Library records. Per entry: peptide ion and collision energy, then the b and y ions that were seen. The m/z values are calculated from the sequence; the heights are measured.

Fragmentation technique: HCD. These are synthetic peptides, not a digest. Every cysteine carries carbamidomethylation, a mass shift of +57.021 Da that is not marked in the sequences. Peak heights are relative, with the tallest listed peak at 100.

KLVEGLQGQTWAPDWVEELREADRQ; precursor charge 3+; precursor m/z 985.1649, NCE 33
147.08  6 y1
242.19  23 b2
303.18  100 y2
341.25  42 b3
387.70  2 y6++
413.25  2 b8++
418.20  3 y3
444.24  16 y7++
470.30  21 b4
489.24  13 y4
508.76  10 y8++
527.32  8 b5
527.80  1 b10++
573.28  5 y9++
618.28  7 y5
622.82  4 y10++
640.40  25 b6
715.85  94 y11++
768.46  16 b7
773.37  2 y12++
774.39  1 y6
821.89  48 y13++
857.41  33 y14++
887.47  4 y7
950.45  26 y15++
953.54  6 b9
1000.98  33 y16++
1016.51  3 y8
1054.59  5 b10
1065.01  9 y17++
1093.52  65 y18++
1157.55  31 y19++
1214.09  8 y20++
1240.67  2 b11
1242.60  36 y21++
1244.62  1 y10
1307.12  24 y22++
1311.71  2 b12
1326.16  1 b23++
1356.65  13 y23++
1430.70  1 y11

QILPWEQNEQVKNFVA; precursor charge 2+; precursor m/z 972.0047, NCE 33
189.12  5 y2
242.15  100 b2
355.23  37 b3
450.23  2 y4
452.29  2 b4
578.33  24 y5
677.40  7 y6
794.89  10 y13++
805.46  2 y7
851.43  2 y14++
1048.54  4 y9
1138.55  3 b9
1176.60  3 y10
1266.61  3 b10
1305.64  6 y11
1588.78  23 y13

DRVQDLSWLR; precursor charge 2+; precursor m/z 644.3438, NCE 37
175.12  80 y1
272.14  15 b2
288.20  9 y2
307.65  1 b5++
364.19  1 b6++
371.20  5 b3
407.71  2 b7++
474.28  8 y3
499.26  19 b4
500.75  1 b8++
508.78  1 y8++
561.31  18 y4
586.83  100 y9++
614.29  69 b5
674.40  79 y5
727.37  10 b6
789.43  26 y6
814.41  30 b7
917.48  29 y7
1000.48  22 b8
1016.55  25 y8
1113.57  8 b9

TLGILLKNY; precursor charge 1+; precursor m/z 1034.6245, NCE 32
182.08  1 y1
215.14  26 b2
272.16  83 b3
296.12  19 y2
385.24  100 b4
424.22  61 y3
498.33  64 b5
537.30  24 y4
611.41  12 b6
650.39  11 y5
739.51  5 b7
763.47  2 y6
820.49  6 y7
853.55  20 b8
933.58  1 y8

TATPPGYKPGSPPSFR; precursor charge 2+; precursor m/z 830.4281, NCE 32
173.09  8 b2
175.12  4 y1
274.14  5 b3
486.77  2 y9++
596.81  2 y11++
603.32  7 y5
645.34  14 y12++
688.33  4 b7
693.86  100 y13++
744.39  9 y14++
747.38  1 y7
844.43  41 y8
972.53  9 y9
1135.59  2 y10
1192.61  6 y11
1289.66  18 y12
1386.72  8 y13

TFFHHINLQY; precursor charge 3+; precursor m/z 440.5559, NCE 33
182.08  100 y1
249.12  22 b2
335.66  2 b5++
392.20  10 b6++
449.22  80 b7++
505.76  12 b8++
533.25  11 b4
670.31  28 b5
783.39  14 b6
897.44  21 b7
1010.52  3 b8

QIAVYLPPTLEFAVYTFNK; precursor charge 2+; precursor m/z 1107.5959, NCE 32
147.11  5 y1
242.15  76 b2
261.16  8 y2
313.19  90 b3
408.22  7 y3
412.26  45 b4
509.27  17 y4
575.32  25 b5
672.34  32 y5
763.90  18 y13++
771.40  16 y6
842.44  17 y7
989.51  20 y8
1526.79  100 y13

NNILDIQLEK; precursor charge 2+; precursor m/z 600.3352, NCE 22
147.11  6 y1
229.09  61 b2
276.16  4 y2
342.18  53 b3
389.24  6 y3
429.75  1 y7++
455.26  6 b4
486.29  4 y8++
517.30  9 y4
543.31  2 y9++
630.38  10 y5
745.41  40 y6
858.49  100 y7
924.51  2 b8
971.58  36 y8
1053.56  3 b9

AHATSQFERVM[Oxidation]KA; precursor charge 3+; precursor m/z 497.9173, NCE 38
209.10  100 b2
218.15  10 y2
280.14  18 b3
365.19  2 y3
375.20  1 y6++
381.19  3 b4
448.74  1 y7++
464.25  1 y4
468.22  4 b5
512.77  2 y8++
514.75  6 b9++
556.28  3 y9++
564.28  1 b10++
596.28  2 b6
606.81  4 y10++
620.35  3 y5
642.32  4 y11++
710.85  1 y12++
749.40  5 y6
896.47  8 y7
1024.52  2 y8
1111.56  2 y9

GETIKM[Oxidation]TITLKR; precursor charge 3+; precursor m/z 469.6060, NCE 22
175.12  5 y1
187.07  22 b2
208.65  1 y3++
259.18  14 y4++
288.12  9 b3
303.21  5 y2
315.72  2 y5++
389.19  13 b7++
401.20  3 b4
416.30  14 y3
439.76  5 y7++
445.74  8 b8++
496.26  7 b9++
503.81  23 y8++
517.35  100 y4
560.35  18 y9++
610.87  70 y10++
630.43  4 y5
676.33  2 b6
731.48  2 y6
777.38  20 b7
890.47  2 b8

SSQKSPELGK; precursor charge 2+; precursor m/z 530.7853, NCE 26
147.11  21 y1
175.07  13 b2
204.13  42 y2
303.13  12 b3
317.22  41 y3
379.72  2 y7++
431.22  17 b4
443.75  39 y8++
487.27  35 y9++
518.26  21 b5
543.31  41 y5
630.35  100 y6
744.35  25 b7
758.44  64 y7
857.44  25 b8
886.50  14 y8
914.46  12 b9

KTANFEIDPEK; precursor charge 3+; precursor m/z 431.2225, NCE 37
147.11  21 y1
187.11  1 y3++
230.15  3 b2
276.16  14 y2
301.19  4 b3
373.21  100 y3
415.23  6 b4
488.24  15 y4
562.30  10 b5
601.32  14 y5
691.34  4 b6
730.36  2 y6

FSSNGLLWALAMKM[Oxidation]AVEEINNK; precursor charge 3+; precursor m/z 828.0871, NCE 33
147.11  65 y1
235.11  84 b2
261.16  86 y2
375.20  95 y3
488.28  61 y4
596.31  30 y10++
617.33  58 y5
697.34  39 y12++
746.37  52 y6
753.89  52 y13++
789.40  68 y14++
845.44  35 y7
882.44  94 y15++
916.47  68 y8
938.99  100 y16++
1024.04  36 y18++
1063.51  45 y9
1124.58  42 y20++
1168.09  35 y21++
1168.57  83 b21++
1322.64  30 y11
1393.68  46 y12

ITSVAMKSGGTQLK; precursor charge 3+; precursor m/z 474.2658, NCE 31
147.11  74 y1
215.14  44 b2
260.20  27 y2
409.74  7 y8++
438.24  40 b9++
475.26  10 y9++
510.78  53 y10++
560.31  26 y11++
603.35  33 y6
603.83  69 y12++
654.35  58 y13++
690.38  100 y7
818.47  60 y8
949.51  38 y9
1020.55  30 y10